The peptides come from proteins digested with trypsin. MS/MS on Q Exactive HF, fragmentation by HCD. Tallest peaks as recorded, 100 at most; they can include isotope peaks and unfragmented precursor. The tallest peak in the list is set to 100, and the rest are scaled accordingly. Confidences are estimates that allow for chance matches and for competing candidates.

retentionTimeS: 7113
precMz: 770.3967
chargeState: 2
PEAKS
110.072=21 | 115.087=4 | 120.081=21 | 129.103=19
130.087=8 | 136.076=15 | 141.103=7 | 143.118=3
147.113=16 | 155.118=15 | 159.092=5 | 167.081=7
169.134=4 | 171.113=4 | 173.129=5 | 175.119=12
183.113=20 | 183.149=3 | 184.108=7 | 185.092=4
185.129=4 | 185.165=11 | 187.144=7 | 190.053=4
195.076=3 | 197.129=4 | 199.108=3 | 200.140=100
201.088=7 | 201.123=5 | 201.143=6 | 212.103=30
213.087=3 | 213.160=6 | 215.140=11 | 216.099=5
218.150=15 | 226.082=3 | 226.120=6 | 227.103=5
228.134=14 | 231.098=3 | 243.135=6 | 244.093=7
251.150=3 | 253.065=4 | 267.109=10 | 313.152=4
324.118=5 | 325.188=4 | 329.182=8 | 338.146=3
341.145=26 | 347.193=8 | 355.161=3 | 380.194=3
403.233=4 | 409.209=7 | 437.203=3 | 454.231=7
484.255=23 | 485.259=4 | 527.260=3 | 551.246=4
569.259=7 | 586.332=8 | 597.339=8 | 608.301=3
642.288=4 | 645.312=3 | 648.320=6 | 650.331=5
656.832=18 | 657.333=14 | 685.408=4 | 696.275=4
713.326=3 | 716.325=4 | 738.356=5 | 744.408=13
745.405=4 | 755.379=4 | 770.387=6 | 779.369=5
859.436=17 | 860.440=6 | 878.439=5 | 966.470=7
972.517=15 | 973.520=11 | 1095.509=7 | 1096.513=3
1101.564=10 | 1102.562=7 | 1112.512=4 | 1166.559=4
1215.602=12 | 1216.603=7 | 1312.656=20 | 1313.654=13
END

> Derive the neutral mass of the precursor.
1538.779 Da; that is (m/z − 1.00728) times 2.

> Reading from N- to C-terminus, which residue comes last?
K = lysine.

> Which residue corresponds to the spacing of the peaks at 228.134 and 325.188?
The difference is 97.054, which corresponds to proline (P), residue mass 97.053.

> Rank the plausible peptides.
* NLPNELDFLHEAK - 99%

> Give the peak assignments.
110.072 immonium H, 120.081 immonium F, 129.103 y1-H2O, 130.087 y1-NH3, 147.113 y1, 184.108 int PN-CO, 200.140 a2, 201.088 int EA, 201.123 y2-NH3, 201.143 a2 isotope, 212.103 int PN, 215.140 int EL-CO, 216.099 int NE-CO, 218.150 y2, 226.082 int NE-H2O, 228.134 b2, 243.135 int EL, 244.093 int NE, 251.150 int LH, 267.109 int HE, 325.188 b3, 329.182 y3-H2O, 338.146 int HEA, 341.145 int PNE, 347.193 y3, 380.194 int LHE, 454.231 int LPNE, 484.255 y4, 485.259 y4 isotope, 527.260 int FLHE, 551.246 b5-NH3, 569.259 int PNELD, 597.339 y5, 608.301 y10²⁺, 648.320 y11-NH3²⁺, 656.832 y11²⁺, 657.333 y11²⁺ isotope, 716.325 int PNELDF, 744.408 y6, 745.405 y6 isotope, 859.436 y7, 860.440 y7 isotope, 972.517 y8, 973.520 y8 isotope, 1101.564 y9, 1102.562 y9 isotope, 1215.602 y10, 1216.603 y10 isotope, 1312.656 y11, 1313.654 y11 isotope